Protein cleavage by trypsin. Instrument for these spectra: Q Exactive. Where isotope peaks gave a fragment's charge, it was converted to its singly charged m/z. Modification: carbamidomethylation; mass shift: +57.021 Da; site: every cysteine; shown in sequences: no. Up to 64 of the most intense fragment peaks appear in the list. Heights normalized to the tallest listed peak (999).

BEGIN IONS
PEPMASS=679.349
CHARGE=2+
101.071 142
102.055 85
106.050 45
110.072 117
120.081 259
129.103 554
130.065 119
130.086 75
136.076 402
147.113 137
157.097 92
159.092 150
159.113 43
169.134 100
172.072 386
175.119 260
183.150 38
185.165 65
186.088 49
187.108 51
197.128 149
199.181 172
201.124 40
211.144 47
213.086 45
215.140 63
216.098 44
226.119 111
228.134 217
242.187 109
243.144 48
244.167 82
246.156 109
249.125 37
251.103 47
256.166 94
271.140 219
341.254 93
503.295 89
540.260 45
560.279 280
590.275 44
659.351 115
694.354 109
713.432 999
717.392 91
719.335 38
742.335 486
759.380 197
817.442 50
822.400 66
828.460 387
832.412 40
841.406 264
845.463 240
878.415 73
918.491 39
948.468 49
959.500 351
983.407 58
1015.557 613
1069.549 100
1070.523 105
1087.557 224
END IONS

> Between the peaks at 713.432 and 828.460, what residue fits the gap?
With a residue mass of 115.027, aspartate (D) matches the gap of 115.028.

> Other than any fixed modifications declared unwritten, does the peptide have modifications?
No, nothing to report.

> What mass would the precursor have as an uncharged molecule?
The m/z less the proton mass (1.00728), all multiplied by 2, is 1356.683 Da.

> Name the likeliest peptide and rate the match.
GNVQMDPISQLR 99%

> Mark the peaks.
175.119 [y1] | 503.295 [y4] | 713.432 [y6] | 828.460 [y7] | 959.500 [y8] | 1087.557 [y9] | 172.072 [b2] | 271.140 [b3] | 1069.549 [y9-H2O] | 1070.523 [y9-NH3] | 243.144 [a3] | 101.071 [imm. Q]

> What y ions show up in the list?
y1, y4, y6, y7, y8 and y9.